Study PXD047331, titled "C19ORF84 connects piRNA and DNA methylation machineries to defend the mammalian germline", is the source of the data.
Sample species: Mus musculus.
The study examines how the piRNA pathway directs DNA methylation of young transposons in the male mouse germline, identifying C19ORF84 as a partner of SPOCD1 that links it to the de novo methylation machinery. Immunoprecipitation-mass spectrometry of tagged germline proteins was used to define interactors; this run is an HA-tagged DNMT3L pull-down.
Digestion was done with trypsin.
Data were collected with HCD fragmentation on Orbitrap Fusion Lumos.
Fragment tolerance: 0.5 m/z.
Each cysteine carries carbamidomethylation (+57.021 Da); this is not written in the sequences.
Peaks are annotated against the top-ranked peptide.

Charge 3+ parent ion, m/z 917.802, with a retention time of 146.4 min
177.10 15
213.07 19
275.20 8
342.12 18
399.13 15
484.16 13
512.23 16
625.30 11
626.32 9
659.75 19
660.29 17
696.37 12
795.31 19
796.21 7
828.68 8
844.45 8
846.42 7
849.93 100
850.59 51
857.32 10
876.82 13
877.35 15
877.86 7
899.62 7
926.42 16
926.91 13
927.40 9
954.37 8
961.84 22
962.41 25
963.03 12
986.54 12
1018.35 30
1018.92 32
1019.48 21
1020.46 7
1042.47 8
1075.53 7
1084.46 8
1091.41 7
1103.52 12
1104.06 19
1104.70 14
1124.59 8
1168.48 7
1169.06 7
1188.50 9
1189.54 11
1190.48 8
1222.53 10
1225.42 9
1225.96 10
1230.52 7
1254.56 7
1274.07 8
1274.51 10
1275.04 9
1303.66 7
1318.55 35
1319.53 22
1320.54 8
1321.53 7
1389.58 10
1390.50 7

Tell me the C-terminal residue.
Residue: lysine (K).

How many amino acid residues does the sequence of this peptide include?
It has 25 residues.

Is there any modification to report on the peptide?
Yes, the peptide has oxidation on M21.

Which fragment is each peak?
y7	857.32
y9 +NL	1084.46
y11 +PH	1318.55
y11^2	659.75
y12 +A	1389.58
y14^2 +SL	795.31
y15^2 +Y	877.35
y16^2 +V	926.42
y17^2 +A	962.41
y18^2 +L	1018.92
y19^2 +I	1075.53
y20^2 +G	1104.06
y21^2 +E	1168.48
y22^2 +D	1225.96
y23^2 +P	1274.51
y23^3	849.93
b12^2	625.30
b4-H2O	399.13
a2	177.10
y11 M+1	1319.53
y12 M+1	1390.50

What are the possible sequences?
1) GFPDEGILAVYSLAPHNLGEM(+15.99)LYTK (confidence 90%)

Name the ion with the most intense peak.
The annotation at m/z 849.93 is y23^3, which stands for the last 23 residues (PDEGILAVYSLAPHNLGEMLYTK), charge 3+.